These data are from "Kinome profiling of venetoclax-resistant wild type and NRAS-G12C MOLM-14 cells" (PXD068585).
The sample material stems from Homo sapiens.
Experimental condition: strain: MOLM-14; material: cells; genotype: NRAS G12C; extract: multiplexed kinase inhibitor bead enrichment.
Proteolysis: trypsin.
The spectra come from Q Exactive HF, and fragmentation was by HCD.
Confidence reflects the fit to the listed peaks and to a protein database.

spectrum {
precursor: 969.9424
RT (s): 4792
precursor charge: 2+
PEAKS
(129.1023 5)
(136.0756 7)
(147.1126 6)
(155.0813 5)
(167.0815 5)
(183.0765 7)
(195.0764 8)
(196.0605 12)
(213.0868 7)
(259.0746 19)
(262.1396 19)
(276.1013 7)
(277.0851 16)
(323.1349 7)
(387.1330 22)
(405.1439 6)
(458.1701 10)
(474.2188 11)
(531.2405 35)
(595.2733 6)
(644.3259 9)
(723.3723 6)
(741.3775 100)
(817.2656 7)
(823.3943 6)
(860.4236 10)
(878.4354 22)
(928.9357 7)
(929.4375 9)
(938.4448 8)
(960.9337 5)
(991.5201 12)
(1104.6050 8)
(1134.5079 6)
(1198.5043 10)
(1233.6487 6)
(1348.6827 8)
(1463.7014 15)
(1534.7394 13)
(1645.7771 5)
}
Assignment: EM[+15.9949]QADDELLHPLGPDDK (confidence 0.99)
Modifications: oxidation on M2
Precursor mass error: +1.3 ppm
Backbone bonds with an ion: 14 of 16
Organism: Homo sapiens
Precursor neutral mass: 1937.870 Da
Residues whose order the peaks leave open: E1-M2, P14-D15
Ion assignments: {"y1-H2O": 129.1023, "y1": 147.1126, "internal GP": 155.0813, "b2-CH4SO": 213.0868, "b2-H2O": 259.0746, "y2": 262.1396, "internal M[+15.9949]Q": 276.1013, "b2": 277.0851, "b3-H2O": 387.1330, "b3": 405.1439, "b4-H2O": 458.1701, "y4": 474.2188, "y5": 531.2405, "internal PLGPDD": 595.2733, "y6": 644.3259, "y7-H2O": 723.3723, "y7": 741.3775, "b7-H2O": 817.2656, "y15-NH3(2+)": 823.3943, "y8-H2O": 860.4236, "y8": 878.4354, "precursor-H2O(2+)": 960.9337, "y9": 991.5201, "y10": 1104.6050, "b10-CH4SO": 1134.5079, "b10": 1198.5043, "y11": 1233.6487, "y12": 1348.6827, "y13": 1463.7014, "y14": 1534.7394, "y15-NH3": 1645.7771}